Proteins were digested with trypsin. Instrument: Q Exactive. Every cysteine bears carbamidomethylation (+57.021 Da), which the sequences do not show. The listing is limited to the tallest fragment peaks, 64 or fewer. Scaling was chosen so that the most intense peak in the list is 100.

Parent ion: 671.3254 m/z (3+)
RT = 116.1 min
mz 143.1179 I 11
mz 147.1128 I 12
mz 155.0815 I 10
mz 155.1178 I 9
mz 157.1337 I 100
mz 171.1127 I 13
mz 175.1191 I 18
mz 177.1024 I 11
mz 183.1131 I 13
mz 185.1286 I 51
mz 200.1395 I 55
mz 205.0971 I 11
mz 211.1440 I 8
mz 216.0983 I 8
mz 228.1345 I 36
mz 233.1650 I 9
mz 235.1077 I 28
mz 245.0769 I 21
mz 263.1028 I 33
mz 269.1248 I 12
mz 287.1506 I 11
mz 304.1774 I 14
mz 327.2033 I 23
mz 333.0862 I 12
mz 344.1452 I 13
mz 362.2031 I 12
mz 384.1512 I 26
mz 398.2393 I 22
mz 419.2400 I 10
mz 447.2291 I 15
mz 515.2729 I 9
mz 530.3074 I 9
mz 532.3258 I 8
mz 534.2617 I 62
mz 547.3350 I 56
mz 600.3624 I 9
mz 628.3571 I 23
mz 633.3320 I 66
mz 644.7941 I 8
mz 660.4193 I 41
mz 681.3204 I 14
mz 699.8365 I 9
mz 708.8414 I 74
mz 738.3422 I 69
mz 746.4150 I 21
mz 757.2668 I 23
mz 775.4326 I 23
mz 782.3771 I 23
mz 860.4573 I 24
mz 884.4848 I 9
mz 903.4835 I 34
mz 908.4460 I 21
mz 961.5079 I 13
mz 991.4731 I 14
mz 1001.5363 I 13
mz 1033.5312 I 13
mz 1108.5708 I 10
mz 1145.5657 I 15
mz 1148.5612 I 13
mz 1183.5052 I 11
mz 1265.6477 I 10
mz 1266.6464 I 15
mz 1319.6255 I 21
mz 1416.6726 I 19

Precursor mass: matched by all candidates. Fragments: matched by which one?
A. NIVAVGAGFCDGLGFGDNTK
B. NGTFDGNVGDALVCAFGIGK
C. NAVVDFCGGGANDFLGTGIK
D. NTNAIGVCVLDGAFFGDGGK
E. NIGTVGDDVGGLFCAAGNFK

Candidate A, NIVAVGAGFCDGLGFGDNTK. Matched fragment ions of the b and y series: 9 for A, 1 for B, 1 for C, 2 for D and 2 for E.

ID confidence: 0.99
Labelled peaks: 147.1128 [y1], 200.1395 [a2], 228.1345 [b2], 327.2033 [b3], 333.0862 [int CDG], 362.2031 [y3], 398.2393 [b4], 681.3204 [y6], 738.3422 [y7], 908.4460 [y9], 1183.5052 [y11]
Likely co-fragmented peptide: FRPNIFQFTNIVSNASR (3+, m/z 671.02): 175.1191 [y1], 304.1774 [b2], 447.2291 [y4], 515.2729 [b4], 534.2617 [y5], 628.3571 [b5], 633.3320 [y6], 746.4150 [y7], 860.4573 [y8], 903.4835 [b7], 961.5079 [y9], 1108.5708 [y10], 1265.6477 [b10]